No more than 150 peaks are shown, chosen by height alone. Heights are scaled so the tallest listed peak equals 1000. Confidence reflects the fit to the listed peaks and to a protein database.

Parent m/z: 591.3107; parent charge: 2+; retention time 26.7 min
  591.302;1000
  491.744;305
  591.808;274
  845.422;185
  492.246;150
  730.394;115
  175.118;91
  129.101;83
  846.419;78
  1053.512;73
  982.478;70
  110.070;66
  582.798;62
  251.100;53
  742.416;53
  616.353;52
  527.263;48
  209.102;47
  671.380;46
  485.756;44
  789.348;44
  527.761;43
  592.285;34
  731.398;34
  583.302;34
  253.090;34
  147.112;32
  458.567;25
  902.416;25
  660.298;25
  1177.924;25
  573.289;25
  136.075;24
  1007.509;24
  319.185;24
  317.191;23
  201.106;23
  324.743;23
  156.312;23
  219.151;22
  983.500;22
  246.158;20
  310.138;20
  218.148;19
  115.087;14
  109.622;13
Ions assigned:
  110.070 imm H
  175.118 y1+
  209.102 int(AH)
  246.158 y2+
  253.090 int(HD)
  317.191 y3+
  319.185 b3-H2O+
  491.744 y8++
  492.246 y8++ M+1
  527.263 y9++
  527.761 y9++ M+1
  582.798 p-NH3++
  583.302 p-NH3++ M+1
  616.353 y5+
  730.394 y6+
  731.398 y6+ M+1
  845.422 y7+
  846.419 y7+ M+1
  982.478 y8+
  1007.509 b9+
  1053.512 y9+
Interpretation: KAHDNWLAAR (confidence 0.99)
Mass error: -2.8 ppm
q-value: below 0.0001
From protein: Melanoma inhibitory activity protein 2 (MIA2, Q96PC5)
Position in protein: 1067-1076
Taxon: Homo sapiens

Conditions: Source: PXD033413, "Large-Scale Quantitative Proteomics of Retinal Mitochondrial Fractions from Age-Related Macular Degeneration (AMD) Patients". organism=Homo sapiens. Conditions of this sample: material: retinal pigment epithelium, organelle-enriched fraction; clinical group: early AMD (Minnesota Grading System stage 2). Proteins were digested with trypsin. The measurements were made on Orbitrap Fusion Lumos.